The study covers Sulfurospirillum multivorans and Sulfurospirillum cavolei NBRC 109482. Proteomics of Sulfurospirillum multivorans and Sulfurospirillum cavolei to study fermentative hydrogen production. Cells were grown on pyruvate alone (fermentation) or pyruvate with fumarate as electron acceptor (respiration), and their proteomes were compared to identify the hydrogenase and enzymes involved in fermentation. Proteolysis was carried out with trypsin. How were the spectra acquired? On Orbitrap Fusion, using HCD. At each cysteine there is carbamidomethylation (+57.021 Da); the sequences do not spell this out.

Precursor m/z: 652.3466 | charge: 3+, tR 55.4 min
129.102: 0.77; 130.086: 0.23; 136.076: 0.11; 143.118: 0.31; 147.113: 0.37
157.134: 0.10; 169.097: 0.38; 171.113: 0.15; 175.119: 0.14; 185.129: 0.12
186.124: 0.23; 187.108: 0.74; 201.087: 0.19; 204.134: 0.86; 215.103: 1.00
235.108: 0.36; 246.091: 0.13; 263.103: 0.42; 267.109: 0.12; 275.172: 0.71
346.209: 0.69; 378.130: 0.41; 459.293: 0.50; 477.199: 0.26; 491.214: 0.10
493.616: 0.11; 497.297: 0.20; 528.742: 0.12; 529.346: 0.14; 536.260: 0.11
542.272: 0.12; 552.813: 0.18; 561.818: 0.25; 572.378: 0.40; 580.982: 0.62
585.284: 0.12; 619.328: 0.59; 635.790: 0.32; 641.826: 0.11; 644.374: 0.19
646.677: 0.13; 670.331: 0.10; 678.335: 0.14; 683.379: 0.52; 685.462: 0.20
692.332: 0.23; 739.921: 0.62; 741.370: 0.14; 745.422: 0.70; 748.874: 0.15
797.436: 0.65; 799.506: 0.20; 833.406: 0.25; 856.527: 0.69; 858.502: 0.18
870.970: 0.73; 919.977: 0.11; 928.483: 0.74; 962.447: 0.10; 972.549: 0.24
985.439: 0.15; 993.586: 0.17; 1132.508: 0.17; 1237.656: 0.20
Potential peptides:
- VDFDLKDEHGNLLLAAGK - high, 99%
Explained intensity: 79%
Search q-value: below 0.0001
Organism: Sulfurospirillum multivorans
Observed mass: 1954.018 Da
Residues the ladder does not order: none
Peaks accounted for:
y1-H2O 129.102
y1-NH3 130.086
y1 147.113
int LA-CO 157.134
int LA 185.129
y2-H2O 186.124
a2 187.108
y2 204.134
b2 215.103
int DF-CO 235.108
int DF 263.103
int EH 267.109
y3 275.172
y4 346.209
int DFD 378.130
y5 459.293
b4 477.199
int DFDL 491.214
y10^2 497.297
y11-H2O^2 552.813
y11^2 561.818
y6 572.378
y16^3 580.982
y12^2 619.328
b11^2 635.790
p-NH3^3 646.677
y13^2 683.379
y7 685.462
b12^2 692.332
y14^2 739.921
b13^2 748.874
y15^2 797.436
y8 799.506
b7 833.406
y9 856.527
y16^2 870.970
y17-NH3^2 919.977
y17^2 928.483
b8 962.447
y10 993.586
y12 1237.656
Probable second peptide in the scan: AVFDEAQGYFR (2+, m/z 651.81): b2 171.113, y1 175.119, y4 542.272, y5 670.331, y6 741.370, y8 985.439, y9 1132.508